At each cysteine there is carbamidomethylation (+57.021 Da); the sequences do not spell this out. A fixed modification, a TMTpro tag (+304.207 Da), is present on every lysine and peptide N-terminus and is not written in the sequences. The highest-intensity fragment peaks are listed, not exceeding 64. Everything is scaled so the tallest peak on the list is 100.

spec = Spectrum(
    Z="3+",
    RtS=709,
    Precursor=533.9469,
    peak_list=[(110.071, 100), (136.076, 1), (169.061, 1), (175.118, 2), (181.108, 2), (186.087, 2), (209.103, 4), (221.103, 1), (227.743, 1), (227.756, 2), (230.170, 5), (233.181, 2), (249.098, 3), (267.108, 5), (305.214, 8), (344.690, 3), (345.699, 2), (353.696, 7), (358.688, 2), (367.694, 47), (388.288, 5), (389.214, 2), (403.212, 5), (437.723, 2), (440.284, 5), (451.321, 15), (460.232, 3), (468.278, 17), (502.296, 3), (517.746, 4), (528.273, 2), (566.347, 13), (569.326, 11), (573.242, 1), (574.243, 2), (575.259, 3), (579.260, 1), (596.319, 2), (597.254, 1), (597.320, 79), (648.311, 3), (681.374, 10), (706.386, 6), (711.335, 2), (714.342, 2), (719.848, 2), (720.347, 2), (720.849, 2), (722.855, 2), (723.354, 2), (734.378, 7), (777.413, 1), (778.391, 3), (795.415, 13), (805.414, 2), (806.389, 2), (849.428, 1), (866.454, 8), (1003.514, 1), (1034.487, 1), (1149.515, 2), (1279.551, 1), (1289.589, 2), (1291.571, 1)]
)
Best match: YEHANDDK
Posterior probability: 99%
Modified residues: only the fixed ones
Formula: C57[13C]14H108N14[15N]4O23
Precursor error: +0.2 ppm
Matched intensity: 85%
Source protein: Pyridoxal-dependent decarboxylase domain-containing protein 1 (PDXDC1, Q6P996)
Protein's organism: Homo sapiens
Order not fixed by the main ion series: none
Fragment ions:
imm. H: 110.071
imm. Y: 136.076
int. HA-CO: 181.108
int. AN: 186.087
int. HA: 209.103
int. EH-H2O: 249.098
int. EH: 267.108
tag ion: 305.214
b3-H2O++: 358.688
b3++: 367.694
b4++: 403.212
a1: 440.284
y1: 451.321
b5++: 460.232
b1: 468.278
b6++: 517.746
prec-NH3+++: 528.273
y2: 566.347
a2: 569.326
b7++: 575.259
b2: 597.320
y3: 681.374
a3: 706.386
b3: 734.378
y4-H2O: 777.413
y4-NH3: 778.391
y4: 795.415
b4: 805.414
y5-NH3: 849.428
y5: 866.454
y6: 1003.514
b6: 1034.487
b7: 1149.515

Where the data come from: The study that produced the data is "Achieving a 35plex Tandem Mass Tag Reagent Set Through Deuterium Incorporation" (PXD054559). Taxonomy: Homo sapiens. Experimental condition: material: cells. For digestion, trypsin was used. MS/MS fragmentation: HCD.